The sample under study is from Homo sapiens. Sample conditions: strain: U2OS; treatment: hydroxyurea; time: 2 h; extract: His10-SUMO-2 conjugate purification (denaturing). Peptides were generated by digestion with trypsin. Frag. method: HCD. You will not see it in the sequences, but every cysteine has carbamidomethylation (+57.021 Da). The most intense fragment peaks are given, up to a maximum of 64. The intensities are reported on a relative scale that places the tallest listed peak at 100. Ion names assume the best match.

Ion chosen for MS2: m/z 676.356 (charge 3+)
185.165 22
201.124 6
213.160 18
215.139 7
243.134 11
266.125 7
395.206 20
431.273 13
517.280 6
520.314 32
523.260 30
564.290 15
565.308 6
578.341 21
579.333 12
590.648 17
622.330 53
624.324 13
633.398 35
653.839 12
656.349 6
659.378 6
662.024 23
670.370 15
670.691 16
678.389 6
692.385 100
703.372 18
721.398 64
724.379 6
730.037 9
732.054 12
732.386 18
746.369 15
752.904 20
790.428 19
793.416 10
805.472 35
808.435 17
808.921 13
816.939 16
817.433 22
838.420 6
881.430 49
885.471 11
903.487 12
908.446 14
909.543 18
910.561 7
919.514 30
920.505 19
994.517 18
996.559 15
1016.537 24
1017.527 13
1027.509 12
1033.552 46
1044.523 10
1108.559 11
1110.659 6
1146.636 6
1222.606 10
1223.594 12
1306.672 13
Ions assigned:
mz,ion
431.273,y3
578.341,y4
692.385,y5
805.472,y6
919.514,y7
1033.552,y8
517.280,y8²⁺
1146.636,y9
1306.672,y10
653.839,y10²⁺
703.372,y11²⁺
752.904,y12²⁺
816.939,y13²⁺
885.471,y14²⁺
590.648,y14³⁺
395.206,b3
523.260,b4
622.330,b5
721.398,b6
881.430,b7
994.517,b8
1108.559,b9
1222.606,b10
1016.537,y8-NH3
565.308,y9-NH3²⁺
670.691,parent-NH3³⁺
266.125,int. HQ
Best hit: (+43.01)-LTHQVVCINNINFQRK
Confidence: highly likely, 90%
PTMs: carbamylation on the N-terminus
Share of listed intensity explained: 57%
Organism: Homo sapiens
Observed mass: 2026.046 Da